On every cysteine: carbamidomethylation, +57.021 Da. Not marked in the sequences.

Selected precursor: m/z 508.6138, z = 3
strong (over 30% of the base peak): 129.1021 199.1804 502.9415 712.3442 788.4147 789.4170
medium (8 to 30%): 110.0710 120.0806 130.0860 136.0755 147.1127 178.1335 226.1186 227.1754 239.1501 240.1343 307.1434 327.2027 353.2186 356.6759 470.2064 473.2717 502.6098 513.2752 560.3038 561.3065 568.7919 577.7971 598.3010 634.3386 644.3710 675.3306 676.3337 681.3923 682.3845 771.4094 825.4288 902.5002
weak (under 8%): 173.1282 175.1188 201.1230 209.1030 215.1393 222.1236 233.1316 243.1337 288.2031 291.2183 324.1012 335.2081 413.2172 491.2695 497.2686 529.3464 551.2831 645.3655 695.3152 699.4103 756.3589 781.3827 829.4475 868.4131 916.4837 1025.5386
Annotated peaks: 147.1127: y1; 307.1434: y2; 470.2064: y3; 598.3010: y4; 712.3442: y5; 356.6759: y5^2; 825.4288: y6; 413.2172: y6^2; 1025.5386: y8; 513.2752: y8^2; 577.7971: y9^2; 634.3386: y10^2; 129.1021: y1-H2O; 130.0860: y1-NH3; 695.3152: y5-NH3; 568.7919: y9-H2O^2; 239.1501: b2-H2O; 240.1343: b2-NH3; 120.0806: b2-H2O^2; 353.2186: b3-NH3; 681.3923: b6-H2O; 502.6098: prec-H2O^3; 502.9415: prec-NH3^3; 136.0755: Imm-Y
Top candidate: QKIESLLNKYCK, very high, 99%
PTMs: only the fixed ones | Theoretical neutral mass: 1522.8177 Da | Precursor error: +1.2 ppm
Probably mixed in: IILDSPTQK, charge 2, m/z 507.79; its peaks: 227.1754: b2; 473.2717: y4; 560.3038: y5; 675.3306: y6; 788.4147: y7

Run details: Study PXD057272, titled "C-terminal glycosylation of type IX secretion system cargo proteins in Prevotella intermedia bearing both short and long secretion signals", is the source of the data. Sample: Prevotella intermedia ATCC 25611 = DSM 20706. The sample: strain: ATCC 25611; medium: brain-heart infusion and tryptic soy broth with hemin, vitamin K and cysteine; time: 24 h growth. Digestion protease: trypsin. Acquired on Orbitrap Fusion Lumos.